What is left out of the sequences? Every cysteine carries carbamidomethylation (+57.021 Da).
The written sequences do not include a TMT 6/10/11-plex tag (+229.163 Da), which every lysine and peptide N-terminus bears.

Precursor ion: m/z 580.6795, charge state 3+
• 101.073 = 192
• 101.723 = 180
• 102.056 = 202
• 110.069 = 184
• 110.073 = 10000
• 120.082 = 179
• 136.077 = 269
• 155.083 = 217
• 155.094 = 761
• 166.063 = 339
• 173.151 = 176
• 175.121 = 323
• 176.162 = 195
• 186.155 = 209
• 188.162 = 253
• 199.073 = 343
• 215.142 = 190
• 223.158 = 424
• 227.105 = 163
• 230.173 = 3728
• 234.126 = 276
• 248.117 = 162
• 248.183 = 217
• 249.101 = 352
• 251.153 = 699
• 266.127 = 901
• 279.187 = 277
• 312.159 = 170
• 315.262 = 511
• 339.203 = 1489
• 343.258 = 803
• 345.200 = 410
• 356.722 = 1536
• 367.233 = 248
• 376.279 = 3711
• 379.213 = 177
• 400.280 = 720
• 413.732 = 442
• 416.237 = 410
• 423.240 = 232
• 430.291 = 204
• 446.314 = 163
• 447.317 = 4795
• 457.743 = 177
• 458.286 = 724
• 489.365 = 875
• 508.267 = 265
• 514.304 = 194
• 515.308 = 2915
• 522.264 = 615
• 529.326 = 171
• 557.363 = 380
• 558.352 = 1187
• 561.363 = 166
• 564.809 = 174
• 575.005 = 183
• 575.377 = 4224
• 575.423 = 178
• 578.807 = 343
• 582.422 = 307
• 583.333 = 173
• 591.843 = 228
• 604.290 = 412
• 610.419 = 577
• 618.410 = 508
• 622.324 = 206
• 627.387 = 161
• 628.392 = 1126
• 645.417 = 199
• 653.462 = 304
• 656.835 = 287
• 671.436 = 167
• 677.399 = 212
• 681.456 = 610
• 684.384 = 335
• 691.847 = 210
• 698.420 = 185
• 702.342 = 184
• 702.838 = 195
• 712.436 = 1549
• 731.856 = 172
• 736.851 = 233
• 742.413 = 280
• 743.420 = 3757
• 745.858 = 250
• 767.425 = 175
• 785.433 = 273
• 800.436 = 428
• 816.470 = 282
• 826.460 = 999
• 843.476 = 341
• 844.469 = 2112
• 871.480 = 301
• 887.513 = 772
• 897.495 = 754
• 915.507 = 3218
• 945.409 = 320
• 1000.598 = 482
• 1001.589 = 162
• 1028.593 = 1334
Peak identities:
101.073 → Q immonium
110.073 → H immonium
223.158 → internal LH-CO
230.173 → intact tag
251.153 → internal LH
266.127 → internal HQ
315.262 → a1
343.258 → b1
356.722 → y4++
376.279 → y1
379.213 → internal LHQ
400.280 → b2
423.240 → internal TALH
430.291 → y2-NH3
447.317 → y2
515.308 → b3
557.363 → y3-H2O
558.352 → y3-NH3
575.005 → p-NH3+++
575.377 → y3
583.333 → b9++
628.392 → b4
712.436 → y4
743.420 → b5
816.470 → a6
826.460 → b6-H2O
844.469 → b6
887.513 → a7
897.495 → b7-H2O
915.507 → b7
1000.598 → a8
1028.593 → b8
Call: LGDLDTALHQAK 99%
Monoisotopic mass: 1738.9983 Da
Precursor mass error: +10.5 ppm
Intensity explained: 72%
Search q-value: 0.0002
Protein: Keratin, type II cytoskeletal 79 (Krt79, Q8VED5)
Position in protein: 404-415

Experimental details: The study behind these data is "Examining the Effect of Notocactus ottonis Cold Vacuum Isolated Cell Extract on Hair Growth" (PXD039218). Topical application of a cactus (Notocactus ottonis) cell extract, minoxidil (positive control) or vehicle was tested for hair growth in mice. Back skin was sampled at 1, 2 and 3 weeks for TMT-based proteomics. Experimental condition: organism: Mus musculus; material: skin; treatment: vehicle (propylene glycol, ethanol, water); time: 1 week; fraction: 4. Cleaved with trypsin. Precursors were fragmented using HCD; instrument: Q Exactive.